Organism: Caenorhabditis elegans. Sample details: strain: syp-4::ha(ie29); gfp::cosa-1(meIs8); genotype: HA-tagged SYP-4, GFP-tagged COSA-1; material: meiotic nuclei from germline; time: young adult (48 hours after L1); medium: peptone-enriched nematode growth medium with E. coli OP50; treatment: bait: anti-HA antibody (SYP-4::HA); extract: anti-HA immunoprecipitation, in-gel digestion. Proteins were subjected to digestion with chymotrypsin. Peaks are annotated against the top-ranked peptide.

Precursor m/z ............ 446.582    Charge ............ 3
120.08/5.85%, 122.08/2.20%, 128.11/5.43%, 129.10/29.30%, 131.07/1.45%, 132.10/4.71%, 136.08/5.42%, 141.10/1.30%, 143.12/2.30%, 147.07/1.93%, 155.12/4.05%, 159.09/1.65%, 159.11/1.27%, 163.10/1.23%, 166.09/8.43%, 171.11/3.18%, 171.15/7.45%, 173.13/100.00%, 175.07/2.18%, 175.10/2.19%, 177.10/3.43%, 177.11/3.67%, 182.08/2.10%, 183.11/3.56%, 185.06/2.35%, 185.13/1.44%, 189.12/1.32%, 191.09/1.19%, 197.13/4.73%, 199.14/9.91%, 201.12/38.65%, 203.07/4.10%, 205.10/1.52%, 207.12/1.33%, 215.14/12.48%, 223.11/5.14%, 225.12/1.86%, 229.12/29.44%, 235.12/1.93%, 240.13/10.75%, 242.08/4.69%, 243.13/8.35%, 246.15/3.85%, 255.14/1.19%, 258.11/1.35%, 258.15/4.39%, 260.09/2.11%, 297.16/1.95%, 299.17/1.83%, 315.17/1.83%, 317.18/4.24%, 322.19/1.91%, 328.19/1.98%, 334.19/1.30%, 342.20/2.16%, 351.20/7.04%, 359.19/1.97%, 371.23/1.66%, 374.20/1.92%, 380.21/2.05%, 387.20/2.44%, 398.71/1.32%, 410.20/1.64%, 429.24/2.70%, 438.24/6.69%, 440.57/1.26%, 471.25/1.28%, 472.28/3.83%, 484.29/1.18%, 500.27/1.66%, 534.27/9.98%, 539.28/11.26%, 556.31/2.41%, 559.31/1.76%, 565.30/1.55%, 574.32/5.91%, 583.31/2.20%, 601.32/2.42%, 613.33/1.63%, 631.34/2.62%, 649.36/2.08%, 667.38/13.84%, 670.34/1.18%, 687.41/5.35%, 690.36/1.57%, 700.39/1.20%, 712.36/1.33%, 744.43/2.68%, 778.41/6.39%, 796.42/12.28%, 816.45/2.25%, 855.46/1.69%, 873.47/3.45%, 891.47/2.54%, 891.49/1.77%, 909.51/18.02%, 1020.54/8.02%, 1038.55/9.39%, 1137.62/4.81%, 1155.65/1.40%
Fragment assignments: [(120.08, "Imm-F"), (166.09, "y1"), (171.15, "internal-VV-CO"), (173.13, "a2"), (183.11, "b2-H2O"), (199.14, "internal-VV"), (201.12, "b2"), (205.10, "y2-H2O"), (215.14, "internal-EI-CO"), (223.11, "y2"), (225.12, "internal-EI-H2O"), (229.12, "internal-VE"), (240.13, "internal-EK-H2O"), (243.13, "internal-EI"), (258.15, "internal-EK"), (299.17, "internal-KTS-H2O"), (317.18, "internal-KTS"), (328.19, "internal-VVE"), (334.19, "y6++"), (342.20, "internal-VEI"), (351.20, "y3"), (359.19, "internal-EKT"), (371.23, "internal-IEK"), (374.20, "internal-TSKG"), (398.71, "y7++"), (429.24, "b4"), (438.24, "y4"), (471.25, "internal-VEIE"), (472.28, "internal-IEKT"), (500.27, "internal-EIEK"), (539.28, "y5"), (667.38, "y6"), (778.41, "y7-H2O"), (796.42, "y7"), (891.49, "y8-H2O"), (909.51, "y8"), (1020.54, "y9-H2O"), (1038.55, "y9"), (1137.62, "y10")]
Match: TVVEIEKTSKGF (prob. 99%)
Mods: none; Formula: C60H100N14O20; Explained intensity: 67%; Source protein: Mitochondrial scaffolding protein 1 (mics-1, Q22638); Species: Caenorhabditis elegans; Stretches of unproven order: T1-V2